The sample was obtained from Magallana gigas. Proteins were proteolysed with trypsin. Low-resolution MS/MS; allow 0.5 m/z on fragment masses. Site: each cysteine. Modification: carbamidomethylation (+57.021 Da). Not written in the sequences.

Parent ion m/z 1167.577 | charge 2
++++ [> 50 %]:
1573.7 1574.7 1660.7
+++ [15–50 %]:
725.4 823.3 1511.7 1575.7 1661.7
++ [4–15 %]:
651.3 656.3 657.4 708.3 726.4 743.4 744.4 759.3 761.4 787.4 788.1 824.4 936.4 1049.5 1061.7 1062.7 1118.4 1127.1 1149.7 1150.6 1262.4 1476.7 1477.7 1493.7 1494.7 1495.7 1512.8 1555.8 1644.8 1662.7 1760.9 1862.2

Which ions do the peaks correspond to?
y(5) at 651.3; y(7) +GD at 823.3; y(8) +I at 936.4; y(9) +L at 1049.5; y(10) +T at 1150.6; y(13) +PDN at 1476.7; y(14) +P at 1573.7; y(14)++ at 787.4; y(15) +S at 1660.7; y(19)++ at 1061.7; b(7) at 761.4; b(14) at 1511.7; y(14)-H2O at 1555.8; b(6)-H2O at 656.3; b(7)-H2O at 743.4; b(7)-NH3 at 744.4; b(14)-H2O at 1493.7; b(14)-NH3 at 1494.7; y(7) isotope at 824.4; y(13) isotope at 1477.7; b(14)-NH3 isotope at 1495.7; b(14) isotope at 1512.8; y(14) isotope at 1574.7; y(15) isotope at 1661.7

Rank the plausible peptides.
VLNFTVSPPDNTLIGDDM(ox)EIK, probability 0.99

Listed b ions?
b7 and b14.